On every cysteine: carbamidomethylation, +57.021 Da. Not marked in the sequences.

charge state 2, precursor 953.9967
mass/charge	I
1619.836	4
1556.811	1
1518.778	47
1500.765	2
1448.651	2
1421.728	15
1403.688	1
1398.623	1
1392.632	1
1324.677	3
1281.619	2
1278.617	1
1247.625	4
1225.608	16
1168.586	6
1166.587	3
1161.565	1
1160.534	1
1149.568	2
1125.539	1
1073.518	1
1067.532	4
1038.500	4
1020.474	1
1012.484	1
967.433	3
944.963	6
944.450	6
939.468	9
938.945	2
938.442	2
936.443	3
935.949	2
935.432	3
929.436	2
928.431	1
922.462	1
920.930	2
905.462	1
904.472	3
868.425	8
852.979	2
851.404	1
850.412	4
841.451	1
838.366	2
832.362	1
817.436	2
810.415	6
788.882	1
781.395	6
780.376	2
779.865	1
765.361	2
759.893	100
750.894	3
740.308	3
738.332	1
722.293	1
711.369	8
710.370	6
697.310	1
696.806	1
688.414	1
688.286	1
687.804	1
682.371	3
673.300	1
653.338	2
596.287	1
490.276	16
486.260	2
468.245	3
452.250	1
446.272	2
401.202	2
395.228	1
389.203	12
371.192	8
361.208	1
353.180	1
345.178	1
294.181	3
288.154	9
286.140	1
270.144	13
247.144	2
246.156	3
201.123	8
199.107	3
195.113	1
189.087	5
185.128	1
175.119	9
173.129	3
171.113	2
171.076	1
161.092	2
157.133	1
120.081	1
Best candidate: TSVTPPVGTYSELESALR
Probability correct: 99%
Elemental formula: C83H135N21O30
Explained intensity: 68%
Bond coverage: 12 of 17
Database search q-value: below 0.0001
Measured neutral mass: 1905.979 Da
Peak identities: 175.119 = y1, 446.272 = y4, 817.436 = y7, 904.472 = y8, 1067.532 = y9, 1168.586 = y10, 1225.608 = y11, 1324.677 = y12, 1421.728 = y13, 711.369 = y13++, 1518.778 = y14, 759.893 = y14++, 1619.836 = y15, 810.415 = y15++, 189.087 = b2, 288.154 = b3, 389.203 = b4, 486.260 = b5, 682.371 = b7, 1500.765 = y14-H2O, 750.894 = y14-H2O++, 171.076 = b2-H2O, 270.144 = b3-H2O, 371.192 = b4-H2O, 468.245 = b5-H2O, 161.092 = a2, 361.208 = a4, 157.133 = internal AL-CO, 171.113 = internal TP-CO, 173.129 = internal VT-CO, 185.128 = internal AL, 195.113 = internal PP, 199.107 = internal TP, 201.123 = internal VT, 294.181 = internal PPV, 395.228 = internal VTPP, 401.202 = internal LESA, 452.250 = internal PPVGT

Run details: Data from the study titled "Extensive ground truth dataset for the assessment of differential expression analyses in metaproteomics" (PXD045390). Proteins were subjected to digestion with trypsin. These are HCD spectra acquired on Orbitrap Exploris 480.